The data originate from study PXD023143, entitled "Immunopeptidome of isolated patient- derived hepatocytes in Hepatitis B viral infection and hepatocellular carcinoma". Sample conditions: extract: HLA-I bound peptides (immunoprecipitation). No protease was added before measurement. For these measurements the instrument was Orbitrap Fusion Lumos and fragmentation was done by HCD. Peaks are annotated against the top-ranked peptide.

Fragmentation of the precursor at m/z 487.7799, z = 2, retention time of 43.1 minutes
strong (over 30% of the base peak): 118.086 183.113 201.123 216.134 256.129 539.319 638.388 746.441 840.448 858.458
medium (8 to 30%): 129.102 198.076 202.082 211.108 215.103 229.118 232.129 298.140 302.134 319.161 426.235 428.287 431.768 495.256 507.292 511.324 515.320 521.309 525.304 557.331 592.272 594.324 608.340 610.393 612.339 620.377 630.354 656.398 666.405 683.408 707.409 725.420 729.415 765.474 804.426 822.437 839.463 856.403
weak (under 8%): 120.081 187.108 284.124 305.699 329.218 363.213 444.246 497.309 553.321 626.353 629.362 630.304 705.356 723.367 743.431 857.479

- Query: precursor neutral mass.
  It comes to 973.545 Da, via (m/z − 1.00728) × 2.

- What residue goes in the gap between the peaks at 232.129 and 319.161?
  That is a gap of 87.032, so it matches serine (S) (residue mass 87.032).

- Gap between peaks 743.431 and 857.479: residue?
  Peak-to-peak difference 114.048; matches asparagine (N), residue mass 114.043.

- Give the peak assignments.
  118.086: y1; 232.129: y2; 319.161: y3; 746.441: y7; 229.118: b2; 444.246: b4; 557.331: b5; 656.398: b6; 743.431: b7; 857.479: b8; 215.103: y2-NH3; 302.134: y3-NH3; 729.415: y7-NH3; 211.108: b2-H2O; 298.140: b3-H2O; 426.235: b4-H2O; 539.319: b5-H2O; 638.388: b6-H2O; 725.420: b7-H2O; 363.213: b7-H2O(2+); 839.463: b8-H2O; 840.448: b8-NH3; 201.123: a2; 187.108: internal VS; 202.082: internal SN; 216.134: internal SK; 329.218: internal SKI; 428.287: internal VSKI

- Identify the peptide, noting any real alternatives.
  EVSKIVSNV (confidence 0.99)

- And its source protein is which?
  Tubulin-specific chaperone cofactor E-like protein (TBCEL, Q5QJ74), residues 91 to 99.

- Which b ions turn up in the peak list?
  b2, b4, b5, b6, b7 and b8.